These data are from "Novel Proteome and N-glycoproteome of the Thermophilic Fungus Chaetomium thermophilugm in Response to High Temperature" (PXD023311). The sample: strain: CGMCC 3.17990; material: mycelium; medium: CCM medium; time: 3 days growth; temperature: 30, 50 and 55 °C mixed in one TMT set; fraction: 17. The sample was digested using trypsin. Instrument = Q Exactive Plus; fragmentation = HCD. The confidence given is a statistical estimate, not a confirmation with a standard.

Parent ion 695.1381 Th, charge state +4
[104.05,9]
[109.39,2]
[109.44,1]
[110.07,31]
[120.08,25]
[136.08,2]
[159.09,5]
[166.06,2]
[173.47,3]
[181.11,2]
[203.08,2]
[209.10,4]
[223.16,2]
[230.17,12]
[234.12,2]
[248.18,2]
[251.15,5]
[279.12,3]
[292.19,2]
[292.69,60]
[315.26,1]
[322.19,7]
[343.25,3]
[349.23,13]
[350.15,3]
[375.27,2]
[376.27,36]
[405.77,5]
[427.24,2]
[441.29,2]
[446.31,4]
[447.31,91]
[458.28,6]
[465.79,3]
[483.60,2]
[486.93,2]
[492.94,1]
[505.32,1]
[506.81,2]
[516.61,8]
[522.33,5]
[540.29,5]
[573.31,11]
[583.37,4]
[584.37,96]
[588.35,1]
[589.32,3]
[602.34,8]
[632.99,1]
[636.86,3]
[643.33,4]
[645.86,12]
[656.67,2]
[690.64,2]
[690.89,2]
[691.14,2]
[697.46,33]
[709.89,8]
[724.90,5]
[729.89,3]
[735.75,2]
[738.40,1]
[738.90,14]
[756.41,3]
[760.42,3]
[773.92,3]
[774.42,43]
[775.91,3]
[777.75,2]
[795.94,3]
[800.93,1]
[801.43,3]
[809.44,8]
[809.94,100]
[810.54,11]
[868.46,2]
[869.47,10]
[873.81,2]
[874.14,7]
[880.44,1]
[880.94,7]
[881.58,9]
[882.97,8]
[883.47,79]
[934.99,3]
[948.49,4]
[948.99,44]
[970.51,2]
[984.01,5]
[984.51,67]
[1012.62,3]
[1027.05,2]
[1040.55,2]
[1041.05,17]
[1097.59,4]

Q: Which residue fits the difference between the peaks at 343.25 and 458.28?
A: The distance between the peaks is 115.03, which fits the residue mass of aspartate (D), 115.03.

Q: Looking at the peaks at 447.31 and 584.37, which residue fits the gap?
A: A difference of 137.06 is observed; it matches histidine (H), residue mass 137.06.

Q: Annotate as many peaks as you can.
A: 376.27 [y1 +K[+229.1629]], 447.31 [y2 +A], 584.37 [y3 +H], 292.69 [y3(2+)], 697.46 [y4 +L], 349.23 [y4(2+)], 810.54 [y5 +L], 405.77 [y5(2+)], 881.58 [y6 +A], 441.29 [y6(2+)], 1012.62 [y7 +M], 506.81 [y7(2+)], 735.75 [y15(3+)], 343.25 [b1 +[+229.1629]-I], 458.28 [b2 +D], 573.31 [b3 +D], 465.79 [b4(2+) +K[+229.1629]], 522.33 [b5(2+) +L], 602.34 [b6(2+) +C[+57.0215]], 645.86 [b7(2+) +S], 738.90 [b8(2+) +W], 774.42 [b9(2+) +A], 809.94 [b10(2+) +A], 883.47 [b11(2+) +F], 948.99 [b12(2+) +M], 984.51 [b13(2+) +A], 1041.05 [b14(2+) +L], 1097.59 [b15(2+) +L], 777.75 [b16(3+) +H], 801.43 [b17(3+) +A], 636.86 [b7-H2O(2+)], 729.89 [b8-H2O(2+)], 800.93 [b10-H2O(2+)], 315.26 [a1], 690.64 [precursor-H2O(4+)], 181.11 [internal-HA-CO], 203.08 [internal-MA], 209.10 [internal-HA], 223.16 [internal-LH-CO], 251.15 [internal-LH], 279.12 [internal-FM], 322.19 [internal-LHA], 350.15 [internal-AFM], 104.05 [immonium M], 110.07 [immonium H], 120.08 [immonium F], 159.09 [immonium W], 230.17 [tag ion], 690.89 [precursor-H2O(4+)+i], 691.14 [precursor-H2O(4+)+2i]

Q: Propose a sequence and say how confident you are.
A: [+229.1629]-IDDK[+229.1629]LC[+57.0215]SWAAFMALLHAK[+229.1629] (prob. 99%)